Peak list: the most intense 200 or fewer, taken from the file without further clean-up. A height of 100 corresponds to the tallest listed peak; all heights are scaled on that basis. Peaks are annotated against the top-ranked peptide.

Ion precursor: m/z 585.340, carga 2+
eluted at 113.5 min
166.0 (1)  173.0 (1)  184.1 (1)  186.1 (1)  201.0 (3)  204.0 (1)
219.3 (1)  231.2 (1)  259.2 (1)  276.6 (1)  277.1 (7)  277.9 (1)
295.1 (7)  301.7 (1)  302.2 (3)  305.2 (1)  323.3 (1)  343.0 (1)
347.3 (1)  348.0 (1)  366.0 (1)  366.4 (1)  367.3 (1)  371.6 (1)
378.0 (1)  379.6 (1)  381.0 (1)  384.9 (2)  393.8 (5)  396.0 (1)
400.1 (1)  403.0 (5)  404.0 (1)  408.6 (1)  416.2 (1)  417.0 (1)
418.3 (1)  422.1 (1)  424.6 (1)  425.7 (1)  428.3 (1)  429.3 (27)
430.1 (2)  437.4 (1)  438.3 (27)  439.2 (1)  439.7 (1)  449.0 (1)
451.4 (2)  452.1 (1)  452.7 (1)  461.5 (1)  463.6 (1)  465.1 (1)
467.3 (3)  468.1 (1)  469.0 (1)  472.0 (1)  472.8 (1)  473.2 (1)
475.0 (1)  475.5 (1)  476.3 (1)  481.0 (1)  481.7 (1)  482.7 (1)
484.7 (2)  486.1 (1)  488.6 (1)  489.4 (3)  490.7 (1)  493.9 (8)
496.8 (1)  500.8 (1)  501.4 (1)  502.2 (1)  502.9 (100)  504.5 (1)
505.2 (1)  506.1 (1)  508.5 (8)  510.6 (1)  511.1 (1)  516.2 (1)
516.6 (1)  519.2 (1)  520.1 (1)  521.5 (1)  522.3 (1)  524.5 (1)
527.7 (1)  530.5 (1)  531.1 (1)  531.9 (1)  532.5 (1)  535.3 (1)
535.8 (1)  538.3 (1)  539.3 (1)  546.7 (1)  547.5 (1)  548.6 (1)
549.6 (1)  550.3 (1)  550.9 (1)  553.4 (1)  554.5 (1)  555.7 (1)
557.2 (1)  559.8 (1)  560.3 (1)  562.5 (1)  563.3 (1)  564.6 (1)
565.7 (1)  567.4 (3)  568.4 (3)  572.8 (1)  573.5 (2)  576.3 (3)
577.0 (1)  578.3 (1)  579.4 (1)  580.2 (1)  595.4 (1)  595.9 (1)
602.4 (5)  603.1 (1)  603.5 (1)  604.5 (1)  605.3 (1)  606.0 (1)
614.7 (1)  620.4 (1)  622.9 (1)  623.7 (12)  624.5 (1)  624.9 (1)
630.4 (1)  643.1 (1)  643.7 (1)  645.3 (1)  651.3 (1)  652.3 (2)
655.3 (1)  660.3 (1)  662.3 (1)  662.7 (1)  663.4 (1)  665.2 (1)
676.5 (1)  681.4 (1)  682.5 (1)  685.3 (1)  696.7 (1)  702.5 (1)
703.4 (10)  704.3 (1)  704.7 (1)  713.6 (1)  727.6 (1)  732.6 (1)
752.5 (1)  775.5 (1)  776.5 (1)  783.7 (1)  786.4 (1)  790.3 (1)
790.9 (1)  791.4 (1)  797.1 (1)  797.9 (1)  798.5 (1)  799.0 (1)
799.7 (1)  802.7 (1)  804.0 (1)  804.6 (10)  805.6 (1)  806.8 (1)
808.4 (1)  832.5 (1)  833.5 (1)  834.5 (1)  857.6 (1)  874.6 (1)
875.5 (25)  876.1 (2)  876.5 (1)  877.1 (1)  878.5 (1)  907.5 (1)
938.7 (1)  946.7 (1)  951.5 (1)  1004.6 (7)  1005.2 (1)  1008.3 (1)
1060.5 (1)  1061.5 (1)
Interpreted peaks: 295.1 [y(2)] | 467.3 [y(4)] | 489.4 [b(2)] | 602.4 [b(3)] | 703.4 [b(4)] | 804.6 [b(5)] | 875.5 [b(6)] | 1004.6 [b(7)] | 277.1 [y(2)-H2O] | 576.3 [precursor-H2O 2+] | 468.1 [y(4) isotope] | 704.3 [b(4) isotope] | 805.6 [b(5) isotope]
Best match: [TMTpro]-LALTTAEF (firm, 99%)
Modified residues: a TMTpro tag on the N-terminus
Intensity explained: 22%
Measured neutral mass: 1168.665 Da
Cleavage: one end was not made by the enzyme
Residues whose order the peaks leave open: L1-A2

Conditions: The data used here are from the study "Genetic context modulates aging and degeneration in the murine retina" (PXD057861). Species sampled: Mus musculus. Experimental condition: material: retina; mixed conditions: nine mouse strains at 4, 12 and 18 months, both sexes, plus pooled carrier channel. The digest was prepared with trypsin. Precursors were fragmented using CID; instrument: Orbitrap Eclipse. Fragment tolerance: 0.5 m/z.